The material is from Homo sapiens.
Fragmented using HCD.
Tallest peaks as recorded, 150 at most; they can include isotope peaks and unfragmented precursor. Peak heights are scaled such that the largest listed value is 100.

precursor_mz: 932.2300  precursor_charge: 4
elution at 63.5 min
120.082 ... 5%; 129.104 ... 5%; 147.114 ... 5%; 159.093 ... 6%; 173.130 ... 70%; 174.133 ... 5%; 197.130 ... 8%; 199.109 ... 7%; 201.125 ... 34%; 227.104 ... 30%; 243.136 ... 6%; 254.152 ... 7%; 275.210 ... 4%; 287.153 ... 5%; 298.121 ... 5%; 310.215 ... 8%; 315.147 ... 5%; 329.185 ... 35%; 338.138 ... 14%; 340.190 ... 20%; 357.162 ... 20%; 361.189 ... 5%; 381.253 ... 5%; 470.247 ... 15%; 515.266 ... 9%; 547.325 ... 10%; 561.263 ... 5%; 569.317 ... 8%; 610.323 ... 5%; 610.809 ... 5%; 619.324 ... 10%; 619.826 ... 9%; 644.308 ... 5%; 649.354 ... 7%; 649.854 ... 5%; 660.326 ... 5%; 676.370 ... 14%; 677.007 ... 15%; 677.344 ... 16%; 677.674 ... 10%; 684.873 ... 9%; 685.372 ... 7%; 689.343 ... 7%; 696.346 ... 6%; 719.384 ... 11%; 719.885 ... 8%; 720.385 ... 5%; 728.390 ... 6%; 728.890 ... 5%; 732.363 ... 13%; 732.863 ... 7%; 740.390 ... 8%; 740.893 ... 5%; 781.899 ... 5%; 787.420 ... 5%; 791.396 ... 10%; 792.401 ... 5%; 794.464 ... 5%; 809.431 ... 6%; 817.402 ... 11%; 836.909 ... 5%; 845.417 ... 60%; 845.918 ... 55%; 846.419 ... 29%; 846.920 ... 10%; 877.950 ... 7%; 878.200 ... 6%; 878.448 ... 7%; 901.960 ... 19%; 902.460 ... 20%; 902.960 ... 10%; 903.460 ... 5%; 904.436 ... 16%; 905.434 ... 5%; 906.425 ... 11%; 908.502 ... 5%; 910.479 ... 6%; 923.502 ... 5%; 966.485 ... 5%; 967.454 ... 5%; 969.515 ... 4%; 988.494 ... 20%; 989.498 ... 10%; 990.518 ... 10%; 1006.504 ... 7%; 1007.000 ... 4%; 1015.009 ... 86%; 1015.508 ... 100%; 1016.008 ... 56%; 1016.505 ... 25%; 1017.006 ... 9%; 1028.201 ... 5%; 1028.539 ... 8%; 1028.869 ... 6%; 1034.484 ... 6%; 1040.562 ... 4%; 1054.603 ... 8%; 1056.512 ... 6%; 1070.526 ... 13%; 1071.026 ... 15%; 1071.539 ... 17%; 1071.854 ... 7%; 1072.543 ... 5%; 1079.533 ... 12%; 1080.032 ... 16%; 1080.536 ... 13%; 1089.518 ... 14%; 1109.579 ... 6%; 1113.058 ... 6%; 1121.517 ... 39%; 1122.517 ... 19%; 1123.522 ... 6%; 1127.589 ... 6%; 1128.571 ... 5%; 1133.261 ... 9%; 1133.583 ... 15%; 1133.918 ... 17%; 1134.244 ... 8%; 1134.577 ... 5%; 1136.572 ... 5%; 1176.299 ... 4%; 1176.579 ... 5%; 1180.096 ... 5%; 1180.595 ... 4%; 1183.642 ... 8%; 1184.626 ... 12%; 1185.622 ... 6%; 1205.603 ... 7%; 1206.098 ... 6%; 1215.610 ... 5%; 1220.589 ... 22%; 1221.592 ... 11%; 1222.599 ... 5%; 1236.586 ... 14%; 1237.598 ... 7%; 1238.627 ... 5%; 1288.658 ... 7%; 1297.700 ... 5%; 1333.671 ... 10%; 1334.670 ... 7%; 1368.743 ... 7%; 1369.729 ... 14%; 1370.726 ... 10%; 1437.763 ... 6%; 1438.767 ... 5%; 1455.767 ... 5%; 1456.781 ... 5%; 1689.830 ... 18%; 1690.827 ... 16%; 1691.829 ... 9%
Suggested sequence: SIQWESTRPVLASIEPELPMQLVSQDDESGQKK
Confidence: confident
PTMs: none
Formula: C161H261N43O56S
Calculated monoisotopic mass: 3724.8618 Da
Backbone bonds with an ion: 25 of 32
Protein's organism: Homo sapiens
Order not fixed by the main ion series: S6-R8, P9-V10, P19-Q21, S29-Q31
Assigned peaks: 129.104 y1-H2O, 147.114 y1, 159.093 immonium W, 173.130 a2, 174.133 a2 isotope, 197.130 internal PV, 199.109 internal EP-CO, 201.125 b2, 227.104 internal EP, 243.136 internal IE, 275.210 y2, 287.153 internal QW-CO, 310.215 internal PVL, 315.147 internal QW, 329.185 b3, 340.190 internal IEP, 357.162 internal PMQ, 381.253 internal PVLA, 470.247 internal LPMQ, 515.266 b4, 547.325 y5, 561.263 y10^2, 569.317 internal PMQLV, 644.308 b5, 649.354 b11^2, 649.854 b11^2 isotope, 676.370 y6, 677.007 y18^3, 677.344 y18^3 isotope, 677.674 y18^3 2nd isotope, 684.873 b12^2, 685.372 b12^2 isotope, 696.346 internal PELPMQ, 719.384 b13-H2O^2, 719.885 b13-H2O^2 isotope, 720.385 b13-H2O^2 2nd isotope, 728.390 b13^2, 728.890 b13^2 isotope, 791.396 y7, 792.401 y7 isotope, 836.909 y15-NH3^2, 845.417 y15^2, 845.918 y15^2 isotope, 846.419 y15^2 2nd isotope, 846.920 y15^2 3rd isotope, 901.960 y16^2, 902.460 y16^2 isotope, 902.960 y16^2 2nd isotope, 903.460 y16^2 3rd isotope, 906.425 y8, 910.479 y32^4, 966.485 y17^2, 988.494 b8, 989.498 b8 isotope, 1006.504 y18-NH3^2, 1007.000 y18-NH3^2 isotope, 1015.009 y18^2, 1015.508 y18^2 isotope, 1016.008 y18^2 2nd isotope, 1016.505 y18^2 3rd isotope, 1028.201 y28^3, 1028.539 y28^3 isotope, 1028.869 y28^3 2nd isotope, 1034.484 y9, 1070.526 y19-H2O^2, 1071.026 y19-H2O^2 isotope, 1079.533 y19^2, 1080.032 y19^2 isotope, 1080.536 y19^2 2nd isotope, 1121.517 y10, 1122.517 y10 isotope, 1123.522 y10 2nd isotope, 1184.626 b10, 1185.622 b10 isotope, 1220.589 y11, 1221.592 y11 isotope, 1222.599 y11 2nd isotope, 1297.700 b11, 1333.671 y12, 1334.670 y12 isotope, 1368.743 b12, 1437.763 b13-H2O, 1438.767 b13-H2O isotope, 1455.767 b13, 1456.781 b13 isotope, 1689.830 y15, 1690.827 y15 isotope, 1691.829 y15 2nd isotope